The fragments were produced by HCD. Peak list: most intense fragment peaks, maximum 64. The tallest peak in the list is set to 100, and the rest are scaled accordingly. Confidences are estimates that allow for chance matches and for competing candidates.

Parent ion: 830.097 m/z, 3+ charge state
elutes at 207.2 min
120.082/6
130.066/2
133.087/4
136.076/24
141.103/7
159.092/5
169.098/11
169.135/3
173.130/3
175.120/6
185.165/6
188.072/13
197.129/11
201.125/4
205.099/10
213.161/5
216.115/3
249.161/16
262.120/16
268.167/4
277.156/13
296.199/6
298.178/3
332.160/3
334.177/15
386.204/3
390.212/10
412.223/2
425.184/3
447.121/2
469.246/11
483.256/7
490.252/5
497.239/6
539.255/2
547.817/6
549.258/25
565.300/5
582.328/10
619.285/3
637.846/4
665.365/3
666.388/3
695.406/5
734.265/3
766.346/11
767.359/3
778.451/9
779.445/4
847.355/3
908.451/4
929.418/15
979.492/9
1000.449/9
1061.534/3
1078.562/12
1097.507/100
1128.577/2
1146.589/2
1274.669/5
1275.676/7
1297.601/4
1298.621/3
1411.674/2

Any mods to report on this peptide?
Yes. Reportable: acetylation on the N-terminus.

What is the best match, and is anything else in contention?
{"[Acetyl]-FLGHPVTNAVITVPAYFNDSQR": "high"}

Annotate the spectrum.
120.082 (immonium F), 136.076 (immonium Y), 141.103 (int. PA-CO), 169.098 (int. PA), 169.135 (int. PV-CO), 173.130 (int. VT-CO), 175.120 (y1+), 185.165 (int. VI-CO), 197.129 (int. PV), 201.125 (int. VT), 213.161 (int. VI), 262.120 (int. FN), 268.167 (int. VPA), 298.178 (int. PVT), 332.160 (int. PAY), 386.204 (int. VTNA), 390.212 (y3+), 425.184 (int. YFN), 483.256 (int. PVTNA), 490.252 (b9++), 549.258 (y9++), 582.328 (int. PVTNAV), 619.285 (y5+), 637.846 (b12-H2O++), 766.346 (y6+), 908.451 (b8+), 929.418 (y7+), 979.492 (b9+), 1000.449 (y8+), 1061.534 (b10-NH3+), 1078.562 (b10+), 1097.507 (y9+), 1274.669 (b12-H2O+), 1275.676 (b12-NH3+), 1297.601 (y11+)

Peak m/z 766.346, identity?
Peak m/z 766.346 -> y6+: the last 6 residues (FNDSQR), charge 1+.

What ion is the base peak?
Peak m/z 1097.507 -> y9+: the last 9 residues (PAYFNDSQR), charge 1+.

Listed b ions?
b8, b9 and b10.

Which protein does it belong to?
Heat shock 70 kDa protein 1-like (HSPA1L, P34931), residues 136 to 157.